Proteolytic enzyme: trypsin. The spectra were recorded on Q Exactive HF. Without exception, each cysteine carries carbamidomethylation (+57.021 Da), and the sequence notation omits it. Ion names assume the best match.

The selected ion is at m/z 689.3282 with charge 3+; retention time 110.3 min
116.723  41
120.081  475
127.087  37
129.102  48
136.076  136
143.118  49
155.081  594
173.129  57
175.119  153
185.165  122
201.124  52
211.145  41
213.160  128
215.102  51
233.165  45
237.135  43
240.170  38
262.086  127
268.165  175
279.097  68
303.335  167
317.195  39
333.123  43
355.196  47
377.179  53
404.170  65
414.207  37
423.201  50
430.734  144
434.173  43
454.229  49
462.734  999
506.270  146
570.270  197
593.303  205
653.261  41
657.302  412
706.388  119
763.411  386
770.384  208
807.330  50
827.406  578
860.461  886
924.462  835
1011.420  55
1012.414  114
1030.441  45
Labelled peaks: 175.12 -> y1, 423.20 -> y3, 570.27 -> y4, 657.30 -> y5, 770.38 -> y6, 827.41 -> y7, 414.21 -> y7^2, 924.46 -> y8, 462.73 -> y8^2, 279.10 -> b2, 653.26 -> b5, 506.27 -> y4-CH4SO, 593.30 -> y5-CH4SO, 706.39 -> y6-CH4SO, 377.18 -> y6-NH3^2, 763.41 -> y7-CH4SO, 860.46 -> y8-CH4SO, 430.73 -> y8-CH4SO^2, 807.33 -> b7-H2O, 1011.42 -> b9-H2O, 1012.41 -> b9-NH3, 127.09 -> internal-PG-CO, 155.08 -> internal-PG, 173.13 -> internal-LS-CO, 201.12 -> internal-LS, 211.15 -> internal-IP, 262.09 -> internal-NM(+15.99), 268.17 -> internal-GIP, 333.12 -> internal-NM(+15.99)A, 355.20 -> internal-PGLS, 434.17 -> internal-NM(+15.99)AT, 120.08 -> F immonium, 136.08 -> Y immonium
Assignment: YDLNM(+15.99)ATFGIPGLSFM(+15.99)TR
Confidence in the match: 99%
Next best: none
Error: -1.0 ppm | Share of listed intensity explained: 89% | Measured neutral mass: 2064.963 Da | Stretches of unproven order: Y1-D2, L3-M5, A6-I10, M16-T17